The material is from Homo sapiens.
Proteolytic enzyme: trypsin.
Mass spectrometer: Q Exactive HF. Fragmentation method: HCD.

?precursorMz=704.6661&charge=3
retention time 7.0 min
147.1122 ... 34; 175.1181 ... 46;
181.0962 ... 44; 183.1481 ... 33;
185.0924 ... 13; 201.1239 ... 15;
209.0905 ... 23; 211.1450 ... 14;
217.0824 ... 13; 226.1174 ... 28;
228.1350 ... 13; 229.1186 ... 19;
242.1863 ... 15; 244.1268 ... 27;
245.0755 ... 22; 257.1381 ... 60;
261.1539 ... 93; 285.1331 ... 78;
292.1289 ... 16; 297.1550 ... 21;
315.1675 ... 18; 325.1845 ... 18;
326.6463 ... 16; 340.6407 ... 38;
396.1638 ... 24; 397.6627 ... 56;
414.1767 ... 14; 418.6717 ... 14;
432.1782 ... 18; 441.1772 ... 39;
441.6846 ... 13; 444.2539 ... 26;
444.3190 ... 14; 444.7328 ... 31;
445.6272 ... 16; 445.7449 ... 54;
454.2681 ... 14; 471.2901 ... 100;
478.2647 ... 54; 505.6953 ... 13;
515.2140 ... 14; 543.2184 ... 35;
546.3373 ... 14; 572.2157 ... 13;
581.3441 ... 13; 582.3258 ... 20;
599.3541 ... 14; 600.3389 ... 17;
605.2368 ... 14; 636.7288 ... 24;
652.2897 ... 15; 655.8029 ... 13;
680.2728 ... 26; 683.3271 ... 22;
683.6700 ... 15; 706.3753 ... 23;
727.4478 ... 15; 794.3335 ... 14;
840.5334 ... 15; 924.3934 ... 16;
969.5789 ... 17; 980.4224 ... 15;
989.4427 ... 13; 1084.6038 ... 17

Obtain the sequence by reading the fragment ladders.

From precursor m/z 704.6661 and charge 3+, the neutral mass comes to 2110.976 Da.

y series, C-terminal residue first, counted from water plus a proton (19.018):
y1 147.1122: +128.0944 = K
y2 261.1539: +114.0417 = N
y4 471.2901: +210.1362 = a mass that would fit L/I + P
y5 599.3541: +128.0640 = Q
y6 727.4478: +128.0937 = K
y7 840.5334: +113.0856 = L/I
y8 969.5789: +129.0455 = E
y9 1084.6038: +115.0249 = possibly D
Delta mass, final y ion to intact peptide (MH+): 1027.38 = a gap, left open

b-ion ladder, read starting at the N-terminus, from a single proton (1.007):
b2 285.1331: +284.1258 = a mass that would fit F + H
b3 414.1767: +129.0436 = E
b4 543.2184: +129.0417 = E
b5 680.2728: +137.0544 = H
b6 794.3335: +114.0607 = N

Across the two ladders, b 794.3335 to the complement of y 1084.6038: 234.05 = a mass that would fit M(+15.99) + S

Combined: [284.1258 Da]EEHN[234.05 Da][115.0249 Da]ELKQ[210.1362 Da]NK. These steps give only the mass of each gap. L is written for L/I.

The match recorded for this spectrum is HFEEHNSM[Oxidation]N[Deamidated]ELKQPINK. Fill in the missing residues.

HF weighs 284.127, for the gap of 284.1258.
SM[Oxidation] weighs 234.067, for the gap of 234.05.
N[Deamidated] weighs 115.027, for the gap of 115.0249.
PI weighs 210.137, for the gap of 210.1362.
Whole peptide: calculated 2110.974 Da, measured 2110.976.

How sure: confident
Marked peaks: y1 147.1122; internal PI-CO 183.1481; internal PI 211.1450; internal N[Deamidated]E-CO 217.0824; internal QP 226.1174; internal IN 228.1350; internal LK 242.1863; y2-NH3 244.1268; internal N[Deamidated]E 245.0755; a2 257.1381; y2 261.1539; b2 285.1331; internal PIN 325.1845; b5++ 340.6407; b3-H2O 396.1638; b6++ 397.6627; b3 414.1767; b7-H2O++ 432.1782; b7++ 441.1772; y4-NH3 454.2681; y4 471.2901; b8-H2O++ 505.6953; b4 543.2184; b9++ 572.2157; y5-NH3 582.3258; y5 599.3541; b10++ 636.7288; b5 680.2728; precursor-CH4SO+++ 683.3271; y6 727.4478; b6 794.3335; y7 840.5334; y8 969.5789; y9 1084.6038